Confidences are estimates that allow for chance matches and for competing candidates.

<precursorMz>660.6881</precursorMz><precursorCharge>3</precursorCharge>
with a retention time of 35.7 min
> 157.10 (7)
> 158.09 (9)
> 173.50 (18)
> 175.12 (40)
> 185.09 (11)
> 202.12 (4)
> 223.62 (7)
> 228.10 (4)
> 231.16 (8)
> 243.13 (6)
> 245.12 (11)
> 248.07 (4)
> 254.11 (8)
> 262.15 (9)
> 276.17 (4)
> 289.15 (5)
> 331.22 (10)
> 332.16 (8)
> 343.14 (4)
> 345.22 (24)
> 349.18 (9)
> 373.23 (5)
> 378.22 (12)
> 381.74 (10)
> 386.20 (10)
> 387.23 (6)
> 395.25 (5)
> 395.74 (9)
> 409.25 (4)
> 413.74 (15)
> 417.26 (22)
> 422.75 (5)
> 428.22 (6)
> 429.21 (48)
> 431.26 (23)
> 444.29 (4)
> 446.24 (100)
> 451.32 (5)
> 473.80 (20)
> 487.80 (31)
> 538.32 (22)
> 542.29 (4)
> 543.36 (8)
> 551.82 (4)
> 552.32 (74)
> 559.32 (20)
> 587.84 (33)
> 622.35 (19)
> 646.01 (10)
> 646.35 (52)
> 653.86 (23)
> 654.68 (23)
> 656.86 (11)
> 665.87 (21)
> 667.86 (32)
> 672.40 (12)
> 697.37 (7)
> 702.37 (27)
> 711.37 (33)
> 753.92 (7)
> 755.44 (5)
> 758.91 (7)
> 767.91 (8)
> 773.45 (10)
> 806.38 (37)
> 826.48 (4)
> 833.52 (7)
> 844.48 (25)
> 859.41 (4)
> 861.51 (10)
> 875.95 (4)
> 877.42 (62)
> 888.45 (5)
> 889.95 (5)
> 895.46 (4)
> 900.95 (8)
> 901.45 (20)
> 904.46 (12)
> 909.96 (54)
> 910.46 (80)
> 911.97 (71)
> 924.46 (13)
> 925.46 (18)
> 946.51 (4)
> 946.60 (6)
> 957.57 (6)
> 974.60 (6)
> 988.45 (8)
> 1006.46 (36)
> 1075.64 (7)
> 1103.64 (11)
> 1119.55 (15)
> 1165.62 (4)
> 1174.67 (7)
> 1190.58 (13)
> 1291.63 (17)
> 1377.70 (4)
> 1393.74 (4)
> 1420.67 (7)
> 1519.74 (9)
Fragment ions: y1 = 175.12, y2 = 262.15, y3 = 349.18, y4 = 446.24, y4++ = 223.62, y5 = 559.32, y6 = 646.35, y7 = 806.38, y8 = 877.42, y9 = 1006.46, y10 = 1119.55, y11 = 1190.58, y12 = 1291.63, y13 = 1420.67, y14 = 1519.74, b1++ = 231.16, b3++ = 345.22, b4++ = 395.74, b5 = 861.51, b5++ = 431.26, b6 = 974.60, b6++ = 487.80, b7 = 1103.64, b7++ = 552.32, b8 = 1174.67, b8++ = 587.84, b9++ = 667.86, b10++ = 711.37, b11++ = 767.91, y1-NH3 = 158.09, y2-NH3 = 245.12, y3-NH3 = 332.16, y4-H2O = 428.22, y4-NH3 = 429.21, y5-NH3 = 542.29, y8-H2O = 859.41, y9-H2O = 988.45, b2-NH3 = 543.36, b3-NH3 = 672.40, b4-NH3 = 773.45, b4-NH3++ = 387.23, b5-NH3 = 844.48, b5-NH3++ = 422.75, b6-NH3 = 957.57, b10-H2O++ = 702.37, b11-H2O++ = 758.91, a5 = 833.52, a6 = 946.60, a7 = 1075.64, prec-H2O+++ = 654.68, int PS-CO = 157.10, int PS = 185.09, int LE = 243.13, int C[Carbamidomethyl]S = 248.07
Suggested sequence: [TMTpro]-RVETALEAC[Carbamidomethyl]SLPSSR 99%
Backbone bonds with an ion: 14 of 14
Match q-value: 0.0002
Source protein: 1-phosphatidylinositol 4,5-bisphosphate phosphodiesterase beta-1 (Plcb1, P10687)
Residues: 184-198
Protein's organism: Rattus norvegicus
Neutral mass: 1979.042 Da

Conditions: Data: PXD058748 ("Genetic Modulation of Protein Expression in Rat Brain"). The sample was obtained from Rattus norvegicus. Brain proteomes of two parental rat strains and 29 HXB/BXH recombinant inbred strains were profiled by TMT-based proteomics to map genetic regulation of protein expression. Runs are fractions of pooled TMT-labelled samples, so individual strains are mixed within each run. The sample: material: whole brain. The proteins had been digested by trypsin. How were the spectra acquired? On Orbitrap Fusion, using HCD.